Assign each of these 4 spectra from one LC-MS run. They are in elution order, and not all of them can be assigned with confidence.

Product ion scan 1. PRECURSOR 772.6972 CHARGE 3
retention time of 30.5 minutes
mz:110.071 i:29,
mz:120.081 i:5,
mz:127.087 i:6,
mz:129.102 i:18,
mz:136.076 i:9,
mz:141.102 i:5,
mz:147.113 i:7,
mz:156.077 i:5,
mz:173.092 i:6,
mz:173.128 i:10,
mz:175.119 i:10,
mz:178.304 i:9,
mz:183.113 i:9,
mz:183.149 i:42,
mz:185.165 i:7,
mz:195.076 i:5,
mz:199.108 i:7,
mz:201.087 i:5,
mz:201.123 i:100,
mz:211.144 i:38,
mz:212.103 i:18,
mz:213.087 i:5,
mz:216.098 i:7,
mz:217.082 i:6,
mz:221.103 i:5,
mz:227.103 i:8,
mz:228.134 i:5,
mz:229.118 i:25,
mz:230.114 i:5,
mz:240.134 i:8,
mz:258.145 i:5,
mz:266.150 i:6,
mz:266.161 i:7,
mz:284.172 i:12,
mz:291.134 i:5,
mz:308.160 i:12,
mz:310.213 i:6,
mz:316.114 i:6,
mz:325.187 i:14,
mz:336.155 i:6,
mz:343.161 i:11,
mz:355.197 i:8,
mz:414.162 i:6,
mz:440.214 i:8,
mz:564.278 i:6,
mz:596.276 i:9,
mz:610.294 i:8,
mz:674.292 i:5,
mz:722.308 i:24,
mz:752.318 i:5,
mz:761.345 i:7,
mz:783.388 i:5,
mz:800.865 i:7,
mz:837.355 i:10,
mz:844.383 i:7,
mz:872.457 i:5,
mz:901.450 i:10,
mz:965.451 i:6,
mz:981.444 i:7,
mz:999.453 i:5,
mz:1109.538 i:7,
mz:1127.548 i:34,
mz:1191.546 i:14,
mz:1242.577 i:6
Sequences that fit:
* DLNPLVGTAEDPEKYNEM(ox)HK (90%)
Share of listed intensity explained: 57%
Annotation:
mz:110.071 i:29 ann:immonium H,
mz:120.081 i:5 ann:n/a,
mz:127.087 i:6 ann:n/a,
mz:129.102 i:18 ann:y1-H2O,
mz:136.076 i:9 ann:immonium Y,
mz:141.102 i:5 ann:n/a,
mz:147.113 i:7 ann:y1,
mz:156.077 i:5 ann:n/a,
mz:173.092 i:6 ann:n/a,
mz:173.128 i:10 ann:n/a,
mz:175.119 i:10 ann:n/a,
mz:178.304 i:9 ann:n/a,
mz:183.113 i:9 ann:n/a,
mz:183.149 i:42 ann:n/a,
mz:185.165 i:7 ann:n/a,
mz:195.076 i:5 ann:n/a,
mz:199.108 i:7 ann:n/a,
mz:201.087 i:5 ann:n/a,
mz:201.123 i:100 ann:a2,
mz:211.144 i:38 ann:n/a,
mz:212.103 i:18 ann:int. GTA-H2O,
mz:213.087 i:5 ann:n/a,
mz:216.098 i:7 ann:n/a,
mz:217.082 i:6 ann:n/a,
mz:221.103 i:5 ann:n/a,
mz:227.103 i:8 ann:n/a,
mz:228.134 i:5 ann:n/a,
mz:229.118 i:25 ann:b2,
mz:230.114 i:5 ann:int. GTA,
mz:240.134 i:8 ann:int. VGT-H2O,
mz:258.145 i:5 ann:int. VGT,
mz:266.150 i:6 ann:n/a,
mz:266.161 i:7 ann:y2-H2O,
mz:284.172 i:12 ann:y2,
mz:291.134 i:5 ann:n/a,
mz:308.160 i:12 ann:n/a,
mz:310.213 i:6 ann:int. PLV,
mz:316.114 i:6 ann:int. AED,
mz:325.187 i:14 ann:int. LNP,
mz:336.155 i:6 ann:n/a,
mz:343.161 i:11 ann:b3,
mz:355.197 i:8 ann:int. PEK,
mz:414.162 i:6 ann:n/a,
mz:440.214 i:8 ann:b4,
mz:564.278 i:6 ann:y9-CH4SO^2,
mz:596.276 i:9 ann:y9^2,
mz:610.294 i:8 ann:y5-CH4SO,
mz:674.292 i:5 ann:y5,
mz:722.308 i:24 ann:n/a,
mz:752.318 i:5 ann:n/a,
mz:761.345 i:7 ann:int. PEKYNE,
mz:783.388 i:5 ann:n/a,
mz:800.865 i:7 ann:n/a,
mz:837.355 i:10 ann:y6,
mz:844.383 i:7 ann:n/a,
mz:872.457 i:5 ann:n/a,
mz:901.450 i:10 ann:y7-CH4SO,
mz:965.451 i:6 ann:y7,
mz:981.444 i:7 ann:n/a,
mz:999.453 i:5 ann:n/a,
mz:1109.538 i:7 ann:n/a,
mz:1127.548 i:34 ann:y9-CH4SO,
mz:1191.546 i:14 ann:y9,
mz:1242.577 i:6 ann:y10-CH4SO

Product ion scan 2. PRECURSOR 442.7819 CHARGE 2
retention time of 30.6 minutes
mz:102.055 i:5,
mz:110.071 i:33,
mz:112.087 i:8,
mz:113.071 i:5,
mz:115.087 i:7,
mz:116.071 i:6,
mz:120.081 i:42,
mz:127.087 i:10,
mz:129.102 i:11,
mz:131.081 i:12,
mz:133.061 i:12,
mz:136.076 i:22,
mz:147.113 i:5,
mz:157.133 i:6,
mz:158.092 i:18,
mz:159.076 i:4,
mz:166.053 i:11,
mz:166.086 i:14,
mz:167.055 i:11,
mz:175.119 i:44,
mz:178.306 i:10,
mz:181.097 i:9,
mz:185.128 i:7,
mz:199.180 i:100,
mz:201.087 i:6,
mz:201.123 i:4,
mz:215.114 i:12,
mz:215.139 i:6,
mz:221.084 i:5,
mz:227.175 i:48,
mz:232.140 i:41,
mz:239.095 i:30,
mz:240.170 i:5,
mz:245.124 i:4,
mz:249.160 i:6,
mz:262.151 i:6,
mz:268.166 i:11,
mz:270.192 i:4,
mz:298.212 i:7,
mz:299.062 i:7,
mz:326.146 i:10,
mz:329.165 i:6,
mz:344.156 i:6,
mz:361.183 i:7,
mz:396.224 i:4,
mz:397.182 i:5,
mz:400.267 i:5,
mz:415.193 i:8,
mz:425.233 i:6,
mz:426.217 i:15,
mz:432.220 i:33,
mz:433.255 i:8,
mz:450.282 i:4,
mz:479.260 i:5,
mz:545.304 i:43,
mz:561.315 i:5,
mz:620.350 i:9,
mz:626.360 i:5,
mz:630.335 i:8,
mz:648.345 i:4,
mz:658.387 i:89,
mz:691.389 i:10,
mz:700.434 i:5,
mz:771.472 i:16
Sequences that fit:
* LLLLAEGR (50%)
* IILLAEGR (50%)
I/L variants: identical fragment masses.
Annotation, assuming the first:
mz:102.055 i:5 ann:immonium E,
mz:110.071 i:33 ann:n/a,
mz:112.087 i:8 ann:immonium R-NH3,
mz:113.071 i:5 ann:n/a,
mz:115.087 i:7 ann:n/a,
mz:116.071 i:6 ann:n/a,
mz:120.081 i:42 ann:n/a,
mz:127.087 i:10 ann:n/a,
mz:129.102 i:11 ann:n/a,
mz:131.081 i:12 ann:n/a,
mz:133.061 i:12 ann:n/a,
mz:136.076 i:22 ann:n/a,
mz:147.113 i:5 ann:n/a,
mz:157.133 i:6 ann:int. LA-CO,
mz:158.092 i:18 ann:y1-NH3,
mz:159.076 i:4 ann:n/a,
mz:166.053 i:11 ann:n/a,
mz:166.086 i:14 ann:n/a,
mz:167.055 i:11 ann:n/a,
mz:175.119 i:44 ann:y1,
mz:178.306 i:10 ann:n/a,
mz:181.097 i:9 ann:n/a,
mz:185.128 i:7 ann:int. LA,
mz:199.180 i:100 ann:a2,
mz:201.087 i:6 ann:int. AE,
mz:201.123 i:4 ann:n/a,
mz:215.114 i:12 ann:y2-NH3,
mz:215.139 i:6 ann:n/a,
mz:221.084 i:5 ann:n/a,
mz:227.175 i:48 ann:b2,
mz:232.140 i:41 ann:y2,
mz:239.095 i:30 ann:n/a,
mz:240.170 i:5 ann:n/a,
mz:245.124 i:4 ann:n/a,
mz:249.160 i:6 ann:n/a,
mz:262.151 i:6 ann:n/a,
mz:268.166 i:11 ann:n/a,
mz:270.192 i:4 ann:n/a,
mz:298.212 i:7 ann:int. LLA,
mz:299.062 i:7 ann:n/a,
mz:326.146 i:10 ann:n/a,
mz:329.165 i:6 ann:n/a,
mz:344.156 i:6 ann:y3-NH3,
mz:361.183 i:7 ann:y3,
mz:396.224 i:4 ann:n/a,
mz:397.182 i:5 ann:n/a,
mz:400.267 i:5 ann:n/a,
mz:415.193 i:8 ann:y4-NH3,
mz:425.233 i:6 ann:n/a,
mz:426.217 i:15 ann:n/a,
mz:432.220 i:33 ann:y4,
mz:433.255 i:8 ann:n/a,
mz:450.282 i:4 ann:n/a,
mz:479.260 i:5 ann:n/a,
mz:545.304 i:43 ann:y5,
mz:561.315 i:5 ann:n/a,
mz:620.350 i:9 ann:n/a,
mz:626.360 i:5 ann:n/a,
mz:630.335 i:8 ann:n/a,
mz:648.345 i:4 ann:n/a,
mz:658.387 i:89 ann:y6,
mz:691.389 i:10 ann:n/a,
mz:700.434 i:5 ann:n/a,
mz:771.472 i:16 ann:y7

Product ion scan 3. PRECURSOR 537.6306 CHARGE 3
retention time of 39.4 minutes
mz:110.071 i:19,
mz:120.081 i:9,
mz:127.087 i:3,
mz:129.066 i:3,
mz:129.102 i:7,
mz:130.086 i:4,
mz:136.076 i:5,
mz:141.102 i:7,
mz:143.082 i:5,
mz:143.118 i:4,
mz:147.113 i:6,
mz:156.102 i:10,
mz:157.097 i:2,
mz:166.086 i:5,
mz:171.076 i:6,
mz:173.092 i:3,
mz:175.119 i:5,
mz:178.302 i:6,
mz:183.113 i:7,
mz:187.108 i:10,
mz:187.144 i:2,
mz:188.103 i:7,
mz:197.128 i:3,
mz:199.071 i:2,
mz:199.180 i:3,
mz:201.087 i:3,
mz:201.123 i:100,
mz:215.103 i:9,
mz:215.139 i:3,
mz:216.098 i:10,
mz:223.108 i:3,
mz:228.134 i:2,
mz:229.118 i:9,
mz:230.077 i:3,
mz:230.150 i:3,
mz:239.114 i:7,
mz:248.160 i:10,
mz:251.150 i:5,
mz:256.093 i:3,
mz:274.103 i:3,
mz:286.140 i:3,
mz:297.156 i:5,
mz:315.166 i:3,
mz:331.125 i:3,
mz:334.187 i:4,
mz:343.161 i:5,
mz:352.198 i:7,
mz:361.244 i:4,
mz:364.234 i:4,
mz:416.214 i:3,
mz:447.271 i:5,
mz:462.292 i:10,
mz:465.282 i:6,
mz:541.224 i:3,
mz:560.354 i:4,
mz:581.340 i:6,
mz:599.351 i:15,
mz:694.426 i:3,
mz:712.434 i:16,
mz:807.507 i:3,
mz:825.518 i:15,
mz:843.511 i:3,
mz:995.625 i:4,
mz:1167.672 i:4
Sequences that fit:
* DINTGDGIIIHTITK (99%)
Share of listed intensity explained: 70%
Annotation:
mz:110.071 i:19 ann:immonium H,
mz:120.081 i:9 ann:n/a,
mz:127.087 i:3 ann:n/a,
mz:129.066 i:3 ann:n/a,
mz:129.102 i:7 ann:y1-H2O,
mz:130.086 i:4 ann:y1-NH3,
mz:136.076 i:5 ann:n/a,
mz:141.102 i:7 ann:n/a,
mz:143.082 i:5 ann:n/a,
mz:143.118 i:4 ann:n/a,
mz:147.113 i:6 ann:y1,
mz:156.102 i:10 ann:n/a,
mz:157.097 i:2 ann:n/a,
mz:166.086 i:5 ann:n/a,
mz:171.076 i:6 ann:n/a,
mz:173.092 i:3 ann:n/a,
mz:175.119 i:5 ann:n/a,
mz:178.302 i:6 ann:n/a,
mz:183.113 i:7 ann:n/a,
mz:187.108 i:10 ann:n/a,
mz:187.144 i:2 ann:int. TI-CO,
mz:188.103 i:7 ann:int. NT-CO,
mz:197.128 i:3 ann:int. TI-H2O,
mz:199.071 i:2 ann:n/a,
mz:199.180 i:3 ann:n/a,
mz:201.087 i:3 ann:n/a,
mz:201.123 i:100 ann:a2,
mz:215.103 i:9 ann:n/a,
mz:215.139 i:3 ann:int. TI,
mz:216.098 i:10 ann:int. NT,
mz:223.108 i:3 ann:n/a,
mz:228.134 i:2 ann:int. IN,
mz:229.118 i:9 ann:b2,
mz:230.077 i:3 ann:int. GDG,
mz:230.150 i:3 ann:y2-H2O,
mz:239.114 i:7 ann:int. HT,
mz:248.160 i:10 ann:y2,
mz:251.150 i:5 ann:int. IH,
mz:256.093 i:3 ann:int. TGD-H2O,
mz:274.103 i:3 ann:int. TGD,
mz:286.140 i:3 ann:int. DGI,
mz:297.156 i:5 ann:n/a,
mz:315.166 i:3 ann:a3,
mz:331.125 i:3 ann:int. TGDG,
mz:334.187 i:4 ann:int. IHT-H2O,
mz:343.161 i:5 ann:b3,
mz:352.198 i:7 ann:int. IHT,
mz:361.244 i:4 ann:y3,
mz:364.234 i:4 ann:int. IIH,
mz:416.214 i:3 ann:n/a,
mz:447.271 i:5 ann:n/a,
mz:462.292 i:10 ann:y4,
mz:465.282 i:6 ann:int. IIHT,
mz:541.224 i:3 ann:n/a,
mz:560.354 i:4 ann:n/a,
mz:581.340 i:6 ann:y5-H2O,
mz:599.351 i:15 ann:y5,
mz:694.426 i:3 ann:y6-H2O,
mz:712.434 i:16 ann:y6,
mz:807.507 i:3 ann:y7-H2O,
mz:825.518 i:15 ann:y7,
mz:843.511 i:3 ann:n/a,
mz:995.625 i:4 ann:y9,
mz:1167.672 i:4 ann:y11

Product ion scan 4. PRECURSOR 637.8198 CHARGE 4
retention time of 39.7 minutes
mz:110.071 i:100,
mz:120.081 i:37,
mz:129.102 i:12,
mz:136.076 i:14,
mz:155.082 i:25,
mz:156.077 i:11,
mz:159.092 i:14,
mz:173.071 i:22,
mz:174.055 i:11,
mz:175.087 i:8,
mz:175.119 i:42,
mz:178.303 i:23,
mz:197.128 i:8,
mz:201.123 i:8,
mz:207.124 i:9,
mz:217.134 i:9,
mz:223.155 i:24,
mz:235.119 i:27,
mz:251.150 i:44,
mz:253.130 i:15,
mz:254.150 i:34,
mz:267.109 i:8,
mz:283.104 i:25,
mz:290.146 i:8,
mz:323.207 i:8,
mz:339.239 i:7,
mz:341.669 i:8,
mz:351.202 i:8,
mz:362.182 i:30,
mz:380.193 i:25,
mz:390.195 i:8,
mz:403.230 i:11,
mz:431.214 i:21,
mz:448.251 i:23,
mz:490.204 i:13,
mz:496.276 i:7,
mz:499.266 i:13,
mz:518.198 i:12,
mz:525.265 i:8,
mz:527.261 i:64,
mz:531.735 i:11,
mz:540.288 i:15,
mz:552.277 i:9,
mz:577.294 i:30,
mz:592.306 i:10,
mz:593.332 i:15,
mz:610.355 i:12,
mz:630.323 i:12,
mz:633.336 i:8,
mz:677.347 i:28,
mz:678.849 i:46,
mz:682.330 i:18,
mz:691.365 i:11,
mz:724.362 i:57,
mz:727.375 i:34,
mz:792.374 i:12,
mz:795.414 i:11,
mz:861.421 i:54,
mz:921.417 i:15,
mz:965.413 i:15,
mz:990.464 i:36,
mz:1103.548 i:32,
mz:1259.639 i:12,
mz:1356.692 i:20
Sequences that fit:
* QGDPHGKFDLPPGVLEHFETATR (90%)
Share of listed intensity explained: 68%
Annotation:
mz:110.071 i:100 ann:immonium H,
mz:120.081 i:37 ann:immonium F,
mz:129.102 i:12 ann:n/a,
mz:136.076 i:14 ann:n/a,
mz:155.082 i:25 ann:int. PG,
mz:156.077 i:11 ann:n/a,
mz:159.092 i:14 ann:n/a,
mz:173.071 i:22 ann:n/a,
mz:174.055 i:11 ann:n/a,
mz:175.087 i:8 ann:n/a,
mz:175.119 i:42 ann:y1,
mz:178.303 i:23 ann:n/a,
mz:197.128 i:8 ann:n/a,
mz:201.123 i:8 ann:n/a,
mz:207.124 i:9 ann:int. PH-CO,
mz:217.134 i:9 ann:n/a,
mz:223.155 i:24 ann:n/a,
mz:235.119 i:27 ann:int. PH,
mz:251.150 i:44 ann:n/a,
mz:253.130 i:15 ann:n/a,
mz:254.150 i:34 ann:int. PGV,
mz:267.109 i:8 ann:int. EH,
mz:283.104 i:25 ann:b3-H2O,
mz:290.146 i:8 ann:n/a,
mz:323.207 i:8 ann:n/a,
mz:339.239 i:7 ann:n/a,
mz:341.669 i:8 ann:n/a,
mz:351.202 i:8 ann:int. PPGV,
mz:362.182 i:30 ann:int. LEH-H2O,
mz:380.193 i:25 ann:int. LEH,
mz:390.195 i:8 ann:n/a,
mz:403.230 i:11 ann:n/a,
mz:431.214 i:21 ann:y7^2,
mz:448.251 i:23 ann:y4,
mz:490.204 i:13 ann:n/a,
mz:496.276 i:7 ann:int. PGVLE,
mz:499.266 i:13 ann:n/a,
mz:518.198 i:12 ann:b5-NH3,
mz:525.265 i:8 ann:n/a,
mz:527.261 i:64 ann:int. LEHF,
mz:531.735 i:11 ann:n/a,
mz:540.288 i:15 ann:n/a,
mz:552.277 i:9 ann:y9^2,
mz:577.294 i:30 ann:y5,
mz:592.306 i:10 ann:n/a,
mz:593.332 i:15 ann:int. PPGVLE,
mz:610.355 i:12 ann:n/a,
mz:630.323 i:12 ann:y11^2,
mz:633.336 i:8 ann:int. PGVLEH,
mz:677.347 i:28 ann:n/a,
mz:678.849 i:46 ann:y12^2,
mz:682.330 i:18 ann:int. PHGKFD,
mz:691.365 i:11 ann:n/a,
mz:724.362 i:57 ann:y6,
mz:727.375 i:34 ann:y13^2,
mz:792.374 i:12 ann:n/a,
mz:795.414 i:11 ann:n/a,
mz:861.421 i:54 ann:y7,
mz:921.417 i:15 ann:n/a,
mz:965.413 i:15 ann:b9-NH3,
mz:990.464 i:36 ann:y8,
mz:1103.548 i:32 ann:y9,
mz:1259.639 i:12 ann:y11,
mz:1356.692 i:20 ann:y12

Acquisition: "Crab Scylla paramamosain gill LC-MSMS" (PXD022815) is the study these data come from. The material is from Scylla paramamosain. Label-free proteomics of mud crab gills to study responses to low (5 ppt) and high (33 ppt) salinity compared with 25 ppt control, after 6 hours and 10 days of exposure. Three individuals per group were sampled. The proteins had been digested by trypsin. MS/MS on Orbitrap Fusion Lumos, fragmentation by HCD.